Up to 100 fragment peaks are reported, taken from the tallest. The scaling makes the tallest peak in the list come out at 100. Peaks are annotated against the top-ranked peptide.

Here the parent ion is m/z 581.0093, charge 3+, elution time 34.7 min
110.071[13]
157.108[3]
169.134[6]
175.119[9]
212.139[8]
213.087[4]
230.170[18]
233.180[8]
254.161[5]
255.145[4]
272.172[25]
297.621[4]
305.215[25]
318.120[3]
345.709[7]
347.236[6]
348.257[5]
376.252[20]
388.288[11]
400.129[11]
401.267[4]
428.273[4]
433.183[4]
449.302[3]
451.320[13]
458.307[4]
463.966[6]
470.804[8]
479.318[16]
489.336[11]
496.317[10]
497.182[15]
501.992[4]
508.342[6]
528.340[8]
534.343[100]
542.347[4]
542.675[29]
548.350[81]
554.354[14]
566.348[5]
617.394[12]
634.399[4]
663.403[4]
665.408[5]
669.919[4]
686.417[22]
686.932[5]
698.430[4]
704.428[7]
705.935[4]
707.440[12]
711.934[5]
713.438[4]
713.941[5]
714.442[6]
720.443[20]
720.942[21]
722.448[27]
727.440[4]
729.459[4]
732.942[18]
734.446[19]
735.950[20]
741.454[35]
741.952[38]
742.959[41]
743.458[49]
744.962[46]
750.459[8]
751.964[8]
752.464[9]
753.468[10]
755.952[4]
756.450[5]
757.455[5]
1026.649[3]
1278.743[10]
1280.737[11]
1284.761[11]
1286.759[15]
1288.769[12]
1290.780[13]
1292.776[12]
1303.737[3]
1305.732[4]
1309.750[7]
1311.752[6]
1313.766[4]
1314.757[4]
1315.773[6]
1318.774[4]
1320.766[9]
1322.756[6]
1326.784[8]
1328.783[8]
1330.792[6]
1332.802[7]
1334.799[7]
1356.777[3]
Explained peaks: y1 +R 175.12 | y2 +P 272.17 | y3 +R 428.27 | y5^2+ +PK(tmtpro) 479.32 | b1 +(tmtpro)-A 376.25 | b2 +L 489.34 | b3 +Q 617.39 | y1-H2O 157.11 | y2-H2O 254.16 | y2-NH3 255.15 | y5-NH3^2+ 470.80 | y6-H3PO4 1026.65 | y8-H3PO4^2+ 634.40 | b4-H3PO4 686.42 | a1 348.26 | precursor-H3PO4^3+ 548.35 | whole tag 305.22
Best hit: (tmtpro)-ALQS(ph)PK(tmtpro)RPR
Est. probability: 0.99
PTMs: a TMTpro tag on the N-terminus, phosphorylation on S4 and a TMTpro tag on K6
Molecular formula: C61[13C]14H132N19[15N]4O21P
Calculated monoisotopic mass: 1740.0057 Da
Error: +0.2 ppm
Bonds covered: 7 of 8
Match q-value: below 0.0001
Species: Homo sapiens
Precursor neutral mass: 1740.006 Da

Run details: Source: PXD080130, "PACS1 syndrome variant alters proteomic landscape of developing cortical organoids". Taxonomy: Homo sapiens. The sample: material: cortical organoids. Proteins were cut into peptides with trypsin. Recorded with HCD fragmentation (instrument: Orbitrap Fusion Lumos).